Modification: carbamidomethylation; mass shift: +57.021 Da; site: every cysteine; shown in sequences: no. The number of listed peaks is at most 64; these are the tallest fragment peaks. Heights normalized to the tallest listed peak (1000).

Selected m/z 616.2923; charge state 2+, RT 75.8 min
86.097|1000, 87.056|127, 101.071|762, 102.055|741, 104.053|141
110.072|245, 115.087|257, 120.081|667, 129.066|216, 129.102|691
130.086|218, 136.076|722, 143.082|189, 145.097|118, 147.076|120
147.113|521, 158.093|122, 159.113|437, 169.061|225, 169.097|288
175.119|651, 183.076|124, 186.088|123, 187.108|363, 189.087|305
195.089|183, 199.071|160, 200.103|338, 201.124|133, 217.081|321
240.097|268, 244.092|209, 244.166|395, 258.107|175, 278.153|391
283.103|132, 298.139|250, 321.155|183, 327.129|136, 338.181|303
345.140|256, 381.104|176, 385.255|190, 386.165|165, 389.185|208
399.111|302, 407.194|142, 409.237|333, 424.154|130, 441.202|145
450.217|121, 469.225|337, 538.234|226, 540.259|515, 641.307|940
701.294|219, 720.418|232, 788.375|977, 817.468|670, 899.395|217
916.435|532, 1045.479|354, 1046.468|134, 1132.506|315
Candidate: VSEQFTAMYR - 0.98
Modifications: none
Molecular formula: C54H82N14O17S
Theoretical neutral mass: 1230.5703 Da
Precursor error: -0.2 ppm
Cleavages seen: 9 of 9
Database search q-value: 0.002
Neutral mass: 1230.570 Da
Order not shown by the fragments: none
Explained peaks: y1 = 175.119 | y2 = 338.181 | y3 = 469.225 | y4 = 540.259 | y5 = 641.307 | y5 2+ = 321.155 | y6 = 788.375 | y7 = 916.435 | y8 = 1045.479 | y9 = 1132.506 | b2 = 187.108 | y1-NH3 = 158.093 | b2-H2O = 169.097 | b3-H2O = 298.139 | a2 = 159.113 | SEQ-H2O internal = 327.129 | SEQ internal = 345.140 | immonium Q = 101.071 | immonium E = 102.055 | immonium M = 104.053 | immonium F = 120.081 | immonium Y = 136.076

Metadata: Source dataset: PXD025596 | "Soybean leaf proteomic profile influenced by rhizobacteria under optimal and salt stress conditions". The biological material was derived from Glycine max. Conditions of this sample: material: leaf; setting: growth chamber, vermiculite; time: 28 days after planting. Digest: trypsin. Data acquired on Q Exactive HF.